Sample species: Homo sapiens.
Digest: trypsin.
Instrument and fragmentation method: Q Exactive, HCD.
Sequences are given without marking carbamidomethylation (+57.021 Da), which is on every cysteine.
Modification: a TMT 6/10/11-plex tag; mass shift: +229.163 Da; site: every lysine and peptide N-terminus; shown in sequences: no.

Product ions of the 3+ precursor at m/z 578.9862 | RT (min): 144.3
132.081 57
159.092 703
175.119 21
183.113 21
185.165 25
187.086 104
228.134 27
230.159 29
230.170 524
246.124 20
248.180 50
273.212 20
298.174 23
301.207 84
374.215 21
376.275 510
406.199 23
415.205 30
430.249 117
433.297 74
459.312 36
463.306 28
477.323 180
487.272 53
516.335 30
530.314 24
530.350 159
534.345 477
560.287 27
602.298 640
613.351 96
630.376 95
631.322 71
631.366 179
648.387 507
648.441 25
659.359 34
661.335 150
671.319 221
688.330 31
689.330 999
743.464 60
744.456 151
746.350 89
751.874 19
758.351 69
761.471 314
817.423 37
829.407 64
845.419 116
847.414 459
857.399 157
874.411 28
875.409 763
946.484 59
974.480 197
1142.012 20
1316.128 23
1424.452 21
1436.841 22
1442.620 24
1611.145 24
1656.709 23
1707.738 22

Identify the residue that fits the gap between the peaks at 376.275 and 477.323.
The peaks are 101.048 apart, matching threonine (T) with residue mass 101.048.

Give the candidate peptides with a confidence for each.
AEGDSWVLNGTK
Certainty: high, 99%
Competing matches: none in contention

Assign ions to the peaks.
- b5, 689.330
- b6, 875.409
- immonium W, 159.092
- b4, 602.298
- intact tag, 230.170
- y1, 376.275
- y4, 648.387
- y3, 534.345
- a6, 847.414
- y5, 761.471
- b5-H2O, 671.319
- b7, 974.480
- y2, 477.323
- y4-NH3, 631.366
- b6-H2O, 857.399
- a5, 661.335
- b2, 430.249
- y4-H2O, 630.376
- b1, 301.207
- y5-H2O, 743.464
- a7, 946.484
- b3, 487.272
- y2-H2O, 459.312
- y3-H2O, 516.335
- y2-H2O 2+, 230.159
- LN internal, 228.134
- a1, 273.212

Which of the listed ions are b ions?
b1, b2, b3, b4, b5, b6 and b7.

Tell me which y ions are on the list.
y1, y2, y3, y4 and y5.